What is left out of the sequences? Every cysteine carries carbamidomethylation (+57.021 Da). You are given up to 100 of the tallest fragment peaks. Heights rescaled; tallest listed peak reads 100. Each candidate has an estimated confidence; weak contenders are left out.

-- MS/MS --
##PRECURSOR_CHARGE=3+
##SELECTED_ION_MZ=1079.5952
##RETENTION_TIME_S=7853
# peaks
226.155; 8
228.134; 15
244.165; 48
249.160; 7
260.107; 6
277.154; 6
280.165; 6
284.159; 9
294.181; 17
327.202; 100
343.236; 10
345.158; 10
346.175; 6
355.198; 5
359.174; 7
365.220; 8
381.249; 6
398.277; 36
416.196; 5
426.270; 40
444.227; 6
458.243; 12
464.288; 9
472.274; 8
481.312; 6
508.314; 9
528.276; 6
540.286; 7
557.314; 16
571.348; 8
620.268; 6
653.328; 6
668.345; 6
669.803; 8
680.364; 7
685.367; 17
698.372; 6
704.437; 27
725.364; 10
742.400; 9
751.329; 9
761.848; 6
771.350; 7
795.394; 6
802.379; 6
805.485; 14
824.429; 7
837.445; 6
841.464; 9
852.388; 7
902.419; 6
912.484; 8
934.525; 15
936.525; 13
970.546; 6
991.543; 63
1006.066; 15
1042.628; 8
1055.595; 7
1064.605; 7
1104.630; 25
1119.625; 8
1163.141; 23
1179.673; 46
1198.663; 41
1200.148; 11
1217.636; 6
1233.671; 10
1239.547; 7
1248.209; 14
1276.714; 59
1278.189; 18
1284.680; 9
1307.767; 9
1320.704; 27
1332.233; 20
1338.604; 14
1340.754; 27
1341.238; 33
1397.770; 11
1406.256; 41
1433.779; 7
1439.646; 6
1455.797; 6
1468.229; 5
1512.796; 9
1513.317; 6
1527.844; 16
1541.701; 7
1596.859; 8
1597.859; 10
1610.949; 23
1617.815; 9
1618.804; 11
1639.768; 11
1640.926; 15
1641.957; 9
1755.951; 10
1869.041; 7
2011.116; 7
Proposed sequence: VLNVMQGVASQVAALDLGYKPGVQNIVEVPK
ID confidence: 0.99
Mods: none
Elemental formula: C145H242N38O43S
Error: -0.0 ppm
Backbone bonds with an ion: 22 of 30
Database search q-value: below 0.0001
Observed mass: 3235.764 Da
Order not fixed by the main ion series: V1-L2, G18-Y19, P21-I26, P30-K31
Annotation: 226.155 [y2-H2O], 228.134 [internal LN], 244.165 [y2], 260.107 [internal MQ], 327.202 [b3], 343.236 [y3], 345.158 [internal NVM], 359.174 [internal VMQ], 398.277 [a4], 416.196 [internal VMQG], 426.270 [b4], 458.243 [internal LNVM], 472.274 [y4], 540.286 [b5-NH3], 557.314 [b5], 571.348 [y5], 668.345 [b6-NH3], 685.367 [b6], 725.364 [b7-NH3], 742.400 [b7], 824.429 [b8-NH3], 841.464 [b8], 912.484 [b9], 970.546 [y18 2+], 1006.066 [y19 2+], 1055.595 [y20 2+], 1064.605 [y10-H2O], 1119.625 [y21 2+], 1163.141 [y22 2+], 1179.673 [y11], 1198.663 [y23 2+], 1248.209 [y24 2+], 1276.714 [y25 2+], 1307.767 [y12], 1332.233 [y26-NH3 2+], 1340.754 [y26 2+], 1397.770 [y27-NH3 2+], 1406.256 [y27 2+], 1455.797 [y28 2+], 1512.796 [y29 2+], 1527.844 [y14], 1596.859 [b16], 1597.859 [b16 iso1], 1640.926 [y15], 1755.951 [y16], 1869.041 [y17], 2011.116 [y19]

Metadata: Species sampled: Nematostella vectensis. Peptides were produced with trypsin as the protease. Fragmentation was carried out by HCD, with Q Exactive as the instrument.